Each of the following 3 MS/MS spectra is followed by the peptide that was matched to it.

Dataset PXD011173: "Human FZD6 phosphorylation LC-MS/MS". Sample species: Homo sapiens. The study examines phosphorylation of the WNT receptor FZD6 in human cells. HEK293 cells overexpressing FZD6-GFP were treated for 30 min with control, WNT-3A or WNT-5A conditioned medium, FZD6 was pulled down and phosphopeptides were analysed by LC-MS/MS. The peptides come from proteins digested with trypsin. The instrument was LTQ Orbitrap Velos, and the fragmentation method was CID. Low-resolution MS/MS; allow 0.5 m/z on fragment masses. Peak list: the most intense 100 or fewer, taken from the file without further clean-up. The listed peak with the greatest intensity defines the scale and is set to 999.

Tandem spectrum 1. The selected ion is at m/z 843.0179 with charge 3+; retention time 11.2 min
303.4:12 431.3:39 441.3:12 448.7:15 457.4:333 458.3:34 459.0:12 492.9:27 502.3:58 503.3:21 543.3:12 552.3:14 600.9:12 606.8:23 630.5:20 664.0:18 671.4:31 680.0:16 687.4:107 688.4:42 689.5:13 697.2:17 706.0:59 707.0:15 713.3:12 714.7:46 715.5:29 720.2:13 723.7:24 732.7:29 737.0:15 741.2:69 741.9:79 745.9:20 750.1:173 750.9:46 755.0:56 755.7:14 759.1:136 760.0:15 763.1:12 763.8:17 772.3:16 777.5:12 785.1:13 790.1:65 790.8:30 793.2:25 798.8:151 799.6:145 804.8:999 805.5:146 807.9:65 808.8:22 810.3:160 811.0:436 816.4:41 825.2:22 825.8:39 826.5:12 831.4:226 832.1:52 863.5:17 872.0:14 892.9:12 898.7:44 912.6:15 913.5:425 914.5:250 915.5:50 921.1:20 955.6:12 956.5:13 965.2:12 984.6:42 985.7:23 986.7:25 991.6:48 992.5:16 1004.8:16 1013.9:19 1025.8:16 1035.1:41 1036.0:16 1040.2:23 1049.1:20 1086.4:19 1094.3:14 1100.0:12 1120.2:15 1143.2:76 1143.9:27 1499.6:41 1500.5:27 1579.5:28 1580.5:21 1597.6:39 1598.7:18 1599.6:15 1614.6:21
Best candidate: QNSESGEKNEGS[+79.9663]ESAPEGQAQQR
Confidence: 0.85
Also possible: QNSESGEKNEGSES[+79.9663]APEGQAQQR (prob. 0.10)
Too few site-determining ions to place the modification firmly.
Order taken from the database: Q1-N2, S3-E4, G6-E7, K8-S14, G18-Q19, Q21-R23
Fragment annotation (first sequence): 913.5 = y8, 457.4 = y8++, 914.5 = y8 iso1, 810.3 = precursor-H3PO4+++, 798.8 = b15-H2O++, 759.1 = b15-H3PO4++, 687.4 = y6, 1143.2 = y21++, 502.3 = y4, 991.6 = y18++, 898.7 = y16++, 688.4 = y6 iso1, 984.6 = y9, 1035.1 = y19++, 816.4 = y7, 1597.6 = b15-NH3, 431.3 = y3, 492.9 = y9++, 723.7 = b14-H3PO4++, 985.7 = y9 iso1, 503.3 = y4 iso1, 1614.6 = b15, 921.1 = b17++, 1049.1 = b20++, 1598.7 = b15-NH3 iso1

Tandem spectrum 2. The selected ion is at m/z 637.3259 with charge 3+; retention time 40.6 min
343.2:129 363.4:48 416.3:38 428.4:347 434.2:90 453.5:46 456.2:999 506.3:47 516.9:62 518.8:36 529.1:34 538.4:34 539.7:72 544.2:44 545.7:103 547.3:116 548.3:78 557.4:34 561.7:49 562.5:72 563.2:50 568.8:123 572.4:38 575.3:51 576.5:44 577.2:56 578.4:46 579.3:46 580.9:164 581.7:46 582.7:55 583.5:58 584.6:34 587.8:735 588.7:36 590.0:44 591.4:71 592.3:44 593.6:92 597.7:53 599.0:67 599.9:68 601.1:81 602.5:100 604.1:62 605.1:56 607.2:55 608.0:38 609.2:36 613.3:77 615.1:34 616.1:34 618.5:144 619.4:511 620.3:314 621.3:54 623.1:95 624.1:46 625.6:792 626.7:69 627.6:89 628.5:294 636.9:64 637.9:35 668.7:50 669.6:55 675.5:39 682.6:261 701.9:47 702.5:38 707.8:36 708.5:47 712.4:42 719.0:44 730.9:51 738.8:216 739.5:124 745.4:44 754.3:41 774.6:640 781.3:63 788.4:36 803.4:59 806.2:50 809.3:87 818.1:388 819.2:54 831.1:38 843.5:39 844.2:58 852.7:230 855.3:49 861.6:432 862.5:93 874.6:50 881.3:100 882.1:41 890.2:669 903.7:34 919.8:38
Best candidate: NHEEEVKGLQAQIASSGL
Confidence: 0.99
Order taken from the database: N1-A11
Fragment annotation: 890.2 = b17++, 774.6 = b14++, 861.6 = b16++, 818.1 = b15++, 682.6 = b12++, 852.7 = b16-H2O++, 738.8 = b13++, 618.5 = b11++, 547.3 = y6, 434.2 = y5

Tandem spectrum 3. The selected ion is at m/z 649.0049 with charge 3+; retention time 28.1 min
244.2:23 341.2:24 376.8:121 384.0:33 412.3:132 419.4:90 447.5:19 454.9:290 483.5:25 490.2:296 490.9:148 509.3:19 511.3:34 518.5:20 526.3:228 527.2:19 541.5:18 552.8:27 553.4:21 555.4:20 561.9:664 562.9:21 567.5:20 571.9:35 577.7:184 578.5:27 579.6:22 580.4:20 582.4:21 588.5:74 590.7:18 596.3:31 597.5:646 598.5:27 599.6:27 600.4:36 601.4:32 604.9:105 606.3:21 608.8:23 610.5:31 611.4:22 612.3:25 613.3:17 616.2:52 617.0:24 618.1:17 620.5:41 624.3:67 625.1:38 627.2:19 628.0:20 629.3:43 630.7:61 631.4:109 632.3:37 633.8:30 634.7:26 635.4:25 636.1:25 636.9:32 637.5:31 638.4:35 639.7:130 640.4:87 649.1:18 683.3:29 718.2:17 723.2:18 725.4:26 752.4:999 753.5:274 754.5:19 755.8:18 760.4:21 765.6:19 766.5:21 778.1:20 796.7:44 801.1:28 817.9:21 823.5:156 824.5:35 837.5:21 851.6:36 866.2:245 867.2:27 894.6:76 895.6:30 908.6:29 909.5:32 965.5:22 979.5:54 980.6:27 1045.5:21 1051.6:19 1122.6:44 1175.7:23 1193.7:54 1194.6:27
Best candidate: TLPQAPTEAAAAAPQDPAPK
Confidence: 0.99
Order taken from the database: T1-L2, P3-A5, P6-A9, P14-D16, P17-A18, P19-K20
Fragment annotation: 752.4 = y7, 561.9 = b12++, 597.5 = b13++, 866.2 = y18++, 526.3 = b11++, 823.5 = y8, 490.9 = b10++, 412.3 = y4, 376.8 = y7++, 894.6 = y9, 1193.7 = b13, 1122.6 = b12, 638.4 = y6-NH3, 824.5 = y8 iso1, 511.3 = b5, 909.5 = b9, 895.6 = y9 iso1, 1194.6 = b13 iso1, 1175.7 = b13-H2O, 244.2 = y2, 965.5 = y10, 1051.6 = b11